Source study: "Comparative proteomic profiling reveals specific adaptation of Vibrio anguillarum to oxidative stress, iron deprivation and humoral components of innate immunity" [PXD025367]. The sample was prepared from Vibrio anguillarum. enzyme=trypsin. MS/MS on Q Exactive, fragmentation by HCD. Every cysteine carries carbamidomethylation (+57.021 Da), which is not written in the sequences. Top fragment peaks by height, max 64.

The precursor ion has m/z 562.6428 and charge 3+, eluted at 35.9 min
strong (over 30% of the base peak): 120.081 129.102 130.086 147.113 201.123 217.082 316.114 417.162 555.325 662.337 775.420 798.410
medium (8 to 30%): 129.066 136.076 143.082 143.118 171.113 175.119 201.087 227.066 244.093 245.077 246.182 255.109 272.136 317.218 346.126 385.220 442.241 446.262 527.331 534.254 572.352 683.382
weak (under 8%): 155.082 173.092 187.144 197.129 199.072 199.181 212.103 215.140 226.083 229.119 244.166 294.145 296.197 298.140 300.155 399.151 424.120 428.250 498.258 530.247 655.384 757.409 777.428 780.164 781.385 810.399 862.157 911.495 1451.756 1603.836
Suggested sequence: DRLGLQDLLTDEAVK (prob. 99%)
PTMs: none; Chemical formula: C72H124N20O26; Monoisotopic mass: 1684.8996 Da; Precursor error: +4.2 ppm; Bonds covered: 12 of 14; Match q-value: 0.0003; Protein match: Pyruvate dehydrogenase E1 component (aceE, A0A289G9Q7); Protein positions: 421-435; Species: Vibrio anguillarum; Observed mass: 1684.907 Da
Fragment assignments: b7 = 798.410, y6 = 662.337, y1-18 = 129.102, b5 = 555.325, y1 = 147.113, y7 = 775.420, internal DL-28 = 201.123, y1-17 = 130.086, internal DEA = 316.114, internal TDEA = 417.162, internal TD = 217.082, internal QD = 244.093, y3 = 317.218, b6 = 683.382, internal EA = 201.087, internal LG-28 = 143.118, b2-17 = 255.109, b4 = 442.241, y2 = 246.182, y4 = 446.262, internal DE = 245.077, internal LG = 171.113, b2 = 272.136, internal DE-18 = 227.066, internal TDE = 346.126, b3 = 385.220, a5 = 527.331, internal LT = 215.140, b8 = 911.495, b7-17 = 781.385, internal TD-18 = 199.072, internal DL = 229.119, y4-18 = 428.250, internal EA-28 = 173.092, a6 = 655.384, internal LT-18 = 197.129, y14-17(2+) = 777.428, internal EAV = 300.155, internal LT-28 = 187.144, y7-18 = 757.409